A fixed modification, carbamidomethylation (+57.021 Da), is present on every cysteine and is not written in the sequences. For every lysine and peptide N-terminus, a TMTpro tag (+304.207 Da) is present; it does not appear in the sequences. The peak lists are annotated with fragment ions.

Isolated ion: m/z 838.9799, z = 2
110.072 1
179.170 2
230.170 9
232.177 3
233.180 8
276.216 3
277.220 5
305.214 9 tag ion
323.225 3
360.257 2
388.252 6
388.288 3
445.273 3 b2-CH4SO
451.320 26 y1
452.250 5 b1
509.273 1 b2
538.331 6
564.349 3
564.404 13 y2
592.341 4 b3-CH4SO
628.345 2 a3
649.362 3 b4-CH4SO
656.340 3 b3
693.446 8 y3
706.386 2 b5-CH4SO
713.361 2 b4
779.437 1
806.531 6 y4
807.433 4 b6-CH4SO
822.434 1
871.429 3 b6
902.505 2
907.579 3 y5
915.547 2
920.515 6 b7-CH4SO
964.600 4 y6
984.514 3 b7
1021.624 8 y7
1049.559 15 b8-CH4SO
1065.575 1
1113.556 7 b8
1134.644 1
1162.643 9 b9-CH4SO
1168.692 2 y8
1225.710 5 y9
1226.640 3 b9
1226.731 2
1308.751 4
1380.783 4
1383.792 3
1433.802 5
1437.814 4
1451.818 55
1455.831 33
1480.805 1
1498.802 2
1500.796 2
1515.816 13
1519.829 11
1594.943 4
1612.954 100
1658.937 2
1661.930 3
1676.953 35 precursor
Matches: {"M(ox)GFGGTLEIK": "very strong"}
Modified residues: oxidation on M1
Monoisotopic mass: 1675.9464 Da
Bonds covered: 9 of 9
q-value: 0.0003
Organism: Python bivittatus

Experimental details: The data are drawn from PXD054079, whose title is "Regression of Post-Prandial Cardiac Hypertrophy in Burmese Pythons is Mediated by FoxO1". The sample was prepared from Python bivittatus. The digestion used trypsin. Instrument = Q Exactive HF-X. Note that fragments of known charge are reported as if singly charged.